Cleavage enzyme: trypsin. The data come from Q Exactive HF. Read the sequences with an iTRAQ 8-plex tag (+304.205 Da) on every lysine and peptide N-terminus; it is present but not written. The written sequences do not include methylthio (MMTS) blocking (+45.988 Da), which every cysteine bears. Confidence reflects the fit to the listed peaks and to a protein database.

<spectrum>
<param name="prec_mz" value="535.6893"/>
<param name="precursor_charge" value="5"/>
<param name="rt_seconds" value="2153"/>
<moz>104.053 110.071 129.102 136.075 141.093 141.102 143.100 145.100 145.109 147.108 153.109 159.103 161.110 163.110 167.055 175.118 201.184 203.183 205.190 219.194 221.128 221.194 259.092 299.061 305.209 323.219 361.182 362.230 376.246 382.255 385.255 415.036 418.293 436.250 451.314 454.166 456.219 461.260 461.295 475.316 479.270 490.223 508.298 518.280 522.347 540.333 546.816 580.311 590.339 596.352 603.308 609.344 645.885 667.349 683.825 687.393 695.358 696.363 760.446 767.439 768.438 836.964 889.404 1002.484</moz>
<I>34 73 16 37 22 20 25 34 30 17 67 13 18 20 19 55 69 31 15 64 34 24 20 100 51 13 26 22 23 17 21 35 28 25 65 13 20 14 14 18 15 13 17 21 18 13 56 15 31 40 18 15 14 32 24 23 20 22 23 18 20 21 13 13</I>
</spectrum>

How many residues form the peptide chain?
20 residues long.

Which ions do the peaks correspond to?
[(175.118, "y1+"), (361.182, "y3+"), (490.223, "y4+"), (603.308, "y5+"), (546.816, "y7++"), (596.352, "y8++"), (645.885, "y9++"), (768.438, "y12++"), (836.964, "y13++"), (436.250, "b1+"), (580.311, "b3+"), (889.404, "b6+"), (1002.484, "b7+"), (683.825, "b11-H2O++"), (104.053, "M immonium"), (110.071, "H immonium"), (305.209, "tag ion")]

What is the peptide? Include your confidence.
MSGGDHIHSGTVVGKLEGER
Match probability: 0.99

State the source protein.
Ribulose bisphosphate carboxylase large chain (rbcL, P11383), residues 320 to 339; the same sequence is also encoded elsewhere (other genes: 5).

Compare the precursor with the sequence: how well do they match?
Calculated m/z: 535.6896; error: -0.6 ppm.